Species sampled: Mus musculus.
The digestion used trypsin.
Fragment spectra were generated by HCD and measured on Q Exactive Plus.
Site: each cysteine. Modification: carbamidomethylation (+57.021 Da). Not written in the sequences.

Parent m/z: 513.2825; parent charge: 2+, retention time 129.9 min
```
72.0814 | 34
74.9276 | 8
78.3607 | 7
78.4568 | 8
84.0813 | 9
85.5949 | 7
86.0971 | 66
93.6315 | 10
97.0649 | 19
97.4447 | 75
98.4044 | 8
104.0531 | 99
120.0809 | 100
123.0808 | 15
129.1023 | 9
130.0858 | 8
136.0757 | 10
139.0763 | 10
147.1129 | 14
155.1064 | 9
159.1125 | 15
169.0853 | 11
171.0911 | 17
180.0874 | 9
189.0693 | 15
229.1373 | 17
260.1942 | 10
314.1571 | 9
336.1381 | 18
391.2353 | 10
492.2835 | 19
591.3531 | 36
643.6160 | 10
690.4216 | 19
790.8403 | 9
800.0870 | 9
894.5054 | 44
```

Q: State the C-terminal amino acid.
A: It is lysine (K).

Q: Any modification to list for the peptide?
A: Modifications to report: none.

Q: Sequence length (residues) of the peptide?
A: 9 residues.

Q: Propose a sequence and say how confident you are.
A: MGFVVTMLK (confidence 90%)

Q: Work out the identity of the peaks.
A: immonium V 72.0814, immonium K-NH3 84.0813, immonium L/I 86.0971, immonium M 104.0531, immonium F 120.0809, y1-H2O 129.1023, y1-NH3 130.0858, y1 147.1129, b2 189.0693, y2 260.1942, b3 336.1381, y3 391.2353, y4 492.2835, y5 591.3531, y6 690.4216, y8 894.5054

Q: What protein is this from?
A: Protein zer-1 homolog (Zer1, Q80ZJ6), residues 534 to 542.

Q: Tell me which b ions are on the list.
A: b2 and b3.

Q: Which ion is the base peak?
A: At m/z 120.0809: immonium F, corresponding to the immonium ion of phenylalanine.